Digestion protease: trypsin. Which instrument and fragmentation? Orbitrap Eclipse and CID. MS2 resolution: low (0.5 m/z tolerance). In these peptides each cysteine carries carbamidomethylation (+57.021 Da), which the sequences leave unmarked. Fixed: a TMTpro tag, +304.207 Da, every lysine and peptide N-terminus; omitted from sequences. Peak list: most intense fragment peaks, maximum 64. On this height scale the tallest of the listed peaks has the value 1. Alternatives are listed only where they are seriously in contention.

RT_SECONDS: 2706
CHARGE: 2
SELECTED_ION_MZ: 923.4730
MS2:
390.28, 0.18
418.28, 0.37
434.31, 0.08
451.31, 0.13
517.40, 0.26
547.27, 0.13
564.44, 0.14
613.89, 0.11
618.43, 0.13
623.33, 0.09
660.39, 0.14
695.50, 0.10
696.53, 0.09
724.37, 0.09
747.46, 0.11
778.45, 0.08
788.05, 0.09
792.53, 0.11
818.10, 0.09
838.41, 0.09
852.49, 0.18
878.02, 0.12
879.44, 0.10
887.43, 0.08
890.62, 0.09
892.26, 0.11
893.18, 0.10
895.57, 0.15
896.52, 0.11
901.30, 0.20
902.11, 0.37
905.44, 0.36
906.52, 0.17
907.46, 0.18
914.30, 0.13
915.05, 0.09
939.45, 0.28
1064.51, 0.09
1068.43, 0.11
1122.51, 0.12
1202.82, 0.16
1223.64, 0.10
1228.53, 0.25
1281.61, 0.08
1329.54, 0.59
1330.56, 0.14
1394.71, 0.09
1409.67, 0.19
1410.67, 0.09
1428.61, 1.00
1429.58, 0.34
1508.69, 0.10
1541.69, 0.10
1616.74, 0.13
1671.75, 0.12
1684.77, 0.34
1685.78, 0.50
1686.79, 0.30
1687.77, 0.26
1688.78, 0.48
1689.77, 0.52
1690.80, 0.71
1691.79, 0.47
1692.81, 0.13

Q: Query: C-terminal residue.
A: The residue is arginine (R).

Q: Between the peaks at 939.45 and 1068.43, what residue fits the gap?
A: The distance between the peaks is 128.98, which fits the residue mass of glutamate (E), 129.04.

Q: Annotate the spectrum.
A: a1 at 390.28, b1 at 418.28, b2 at 517.40, b3 at 618.43, y5 at 623.33, y6 at 724.37, b4 at 778.45, y7 at 838.41, a5 at 879.44, b5 at 907.46, p-H2O++ at 914.30, y8 at 939.45, y9 at 1068.43, b7 at 1122.51, b8 at 1223.64, y10 at 1228.53, y11 at 1329.54, y11 iso1 at 1330.56, b10 at 1409.67, b10 iso1 at 1410.67, y12 at 1428.61, y12 iso1 at 1429.58, b11 at 1508.69, b12 at 1671.75

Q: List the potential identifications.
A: IVTCETNTGEVYR
Confidence in the match: 0.99

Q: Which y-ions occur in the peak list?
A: y5, y6, y7, y8, y9, y10, y11 and y12.

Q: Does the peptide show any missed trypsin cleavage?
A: The peptide contains none.

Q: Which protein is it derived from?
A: Small nuclear ribonucleoprotein Sm D3 (SNRPD3, P62318), residues 17 to 29.